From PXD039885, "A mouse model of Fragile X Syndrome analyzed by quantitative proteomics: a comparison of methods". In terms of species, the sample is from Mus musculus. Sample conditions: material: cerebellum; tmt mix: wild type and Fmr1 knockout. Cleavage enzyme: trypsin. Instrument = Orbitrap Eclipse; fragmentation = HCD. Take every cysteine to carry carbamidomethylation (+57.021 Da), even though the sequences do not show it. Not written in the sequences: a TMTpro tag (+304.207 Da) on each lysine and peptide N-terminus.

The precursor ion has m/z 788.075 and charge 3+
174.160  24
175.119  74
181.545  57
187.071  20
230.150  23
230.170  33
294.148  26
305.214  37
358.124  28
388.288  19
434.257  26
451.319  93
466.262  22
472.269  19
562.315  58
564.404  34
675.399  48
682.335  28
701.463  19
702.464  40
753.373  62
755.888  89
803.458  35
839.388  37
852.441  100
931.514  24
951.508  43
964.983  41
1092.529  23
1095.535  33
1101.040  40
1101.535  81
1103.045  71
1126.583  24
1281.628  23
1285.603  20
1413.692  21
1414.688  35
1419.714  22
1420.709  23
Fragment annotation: {"175.119": "y1", "472.269": "y8(2+)", "964.983": "y16(2+)", "434.257": "b1", "562.315": "b2", "675.399": "b3", "803.458": "b4", "931.514": "b5", "1126.583": "y10-NH3", "1413.692": "y12-H2O", "305.214": "whole tag", "1414.688": "y12-H2O+i"}
Putative peptide: EQLQQCQAEEEAGLLRR (confidence 0.90)
Mods: only the fixed ones; Formula: C91[13C]7H165N29[15N]2O34S; Calculated monoisotopic mass: 2361.2031 Da; Backbone bonds with an ion: 7 of 16; Species: Mus musculus; Order not fixed by the main ion series: C6-E9, E10-R16